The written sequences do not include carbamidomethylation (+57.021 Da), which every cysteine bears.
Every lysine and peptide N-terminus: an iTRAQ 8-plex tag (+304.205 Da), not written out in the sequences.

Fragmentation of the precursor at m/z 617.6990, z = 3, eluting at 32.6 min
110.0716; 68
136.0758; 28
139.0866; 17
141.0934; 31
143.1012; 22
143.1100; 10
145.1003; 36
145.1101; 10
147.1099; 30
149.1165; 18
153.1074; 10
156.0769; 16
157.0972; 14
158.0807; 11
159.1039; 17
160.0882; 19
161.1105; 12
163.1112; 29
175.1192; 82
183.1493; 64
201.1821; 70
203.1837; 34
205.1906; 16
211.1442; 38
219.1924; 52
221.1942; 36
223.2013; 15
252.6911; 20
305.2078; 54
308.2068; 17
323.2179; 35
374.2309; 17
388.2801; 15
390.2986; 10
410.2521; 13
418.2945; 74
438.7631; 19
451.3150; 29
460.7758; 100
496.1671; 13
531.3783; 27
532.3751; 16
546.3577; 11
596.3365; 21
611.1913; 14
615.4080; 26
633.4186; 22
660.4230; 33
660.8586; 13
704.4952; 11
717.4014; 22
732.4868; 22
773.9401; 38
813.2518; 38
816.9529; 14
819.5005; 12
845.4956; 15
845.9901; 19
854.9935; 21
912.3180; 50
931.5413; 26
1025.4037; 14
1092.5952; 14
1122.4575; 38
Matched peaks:
| m/z | ion |
|---|---|
| 175.1192 | y1 +R |
| 819.5005 | y4 +PKD |
| 410.2521 | y4^2+ |
| 460.7758 | y5^2+ +T |
| 1092.5952 | y7 +GD |
| 596.3365 | y8^2+ +V |
| 660.8586 | y9^2+ +E |
| 717.4014 | y10^2+ +I |
| 418.2945 | b1 +L |
| 531.3783 | b2 +I |
| 660.4230 | b3 +E |
| 931.5413 | b6 +VGD |
| 390.2986 | a1 |
Proposed sequence: LIEVGDTPKDR
Reliability: 50%
Alternatives: IIEVGDTPKDR [50%]
Measured neutral mass: 1850.075 Da

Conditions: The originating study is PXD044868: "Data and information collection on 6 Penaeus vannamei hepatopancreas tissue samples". The sample was prepared from Penaeus vannamei. The sample: material: hepatopancreas; treatment: white spot syndrome virus infection; time: 12 h post infection. The proteins underwent trypsin digestion. The mass spectrometer was Q Exactive HF.